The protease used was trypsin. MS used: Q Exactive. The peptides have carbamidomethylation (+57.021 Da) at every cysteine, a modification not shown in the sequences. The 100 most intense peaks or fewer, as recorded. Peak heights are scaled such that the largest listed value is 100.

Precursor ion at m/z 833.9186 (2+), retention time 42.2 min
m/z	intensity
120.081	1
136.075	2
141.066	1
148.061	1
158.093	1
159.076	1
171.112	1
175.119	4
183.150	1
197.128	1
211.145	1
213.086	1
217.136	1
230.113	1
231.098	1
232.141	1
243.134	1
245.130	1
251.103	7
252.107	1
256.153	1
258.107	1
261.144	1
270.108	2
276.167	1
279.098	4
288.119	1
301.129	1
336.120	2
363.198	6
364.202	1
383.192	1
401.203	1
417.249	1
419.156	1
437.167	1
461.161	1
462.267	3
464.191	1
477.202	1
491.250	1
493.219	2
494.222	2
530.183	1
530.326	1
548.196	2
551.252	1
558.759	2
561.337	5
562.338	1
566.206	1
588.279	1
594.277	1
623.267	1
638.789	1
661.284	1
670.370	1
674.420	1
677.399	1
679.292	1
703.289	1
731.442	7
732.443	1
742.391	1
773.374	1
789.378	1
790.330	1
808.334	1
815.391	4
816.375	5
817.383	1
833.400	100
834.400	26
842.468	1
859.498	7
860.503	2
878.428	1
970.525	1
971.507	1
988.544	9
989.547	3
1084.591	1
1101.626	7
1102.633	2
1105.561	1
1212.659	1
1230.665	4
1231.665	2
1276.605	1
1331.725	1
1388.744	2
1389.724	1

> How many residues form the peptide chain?
A total of 15 residues.

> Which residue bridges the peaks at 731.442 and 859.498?
The residue matching the gap of 128.056 is glutamine (Q), residue mass 128.059.

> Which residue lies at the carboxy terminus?
R (arginine).

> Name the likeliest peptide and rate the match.
  DYGTELEQGIVVSTR (0.99)

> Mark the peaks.
136.075  immonium Y
141.066  internal GT-H2O
158.093  y1-NH3
159.076  internal GT
171.112  internal GI
175.119  y1
213.086  internal TE-H2O
230.113  internal EQ-CO
231.098  internal TE
243.134  internal EL
251.103  a2
252.107  a2 iso1
258.107  internal EQ
270.108  internal GTE-H2O
276.167  y2
279.098  b2
288.119  internal GTE
336.120  b3
363.198  y3
364.202  y3 iso1
401.203  internal GTEL
419.156  b4-H2O
437.167  b4
462.267  y4
548.196  b5-H2O
561.337  y5
562.338  y5 iso1
566.206  b5
661.284  b6-H2O
674.420  y6
679.292  b6
731.442  y7
732.443  y7 iso1
790.330  b7-H2O
808.334  b7
842.468  y8-NH3
859.498  y8
860.503  y8 iso1
970.525  y9-H2O
971.507  y9-NH3
988.544  y9
989.547  y9 iso1
1084.591  y10-NH3
1101.626  y10
1102.633  y10 iso1
1212.659  y11-H2O
1230.665  y11
1231.665  y11 iso1
1331.725  y12
1388.744  y13

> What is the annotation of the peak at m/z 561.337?
What appears at m/z 561.337 is y5, namely the last 5 residues (VVSTR), charge 1+.

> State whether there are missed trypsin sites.
Count: 0.

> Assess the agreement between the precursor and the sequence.
Compared with the calculated m/z (833.9178), the error amounts to +1.0 ppm.

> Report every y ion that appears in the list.
y1, y2, y3, y4, y5, y6, y7, y8, y9, y10, y11, y12 and y13.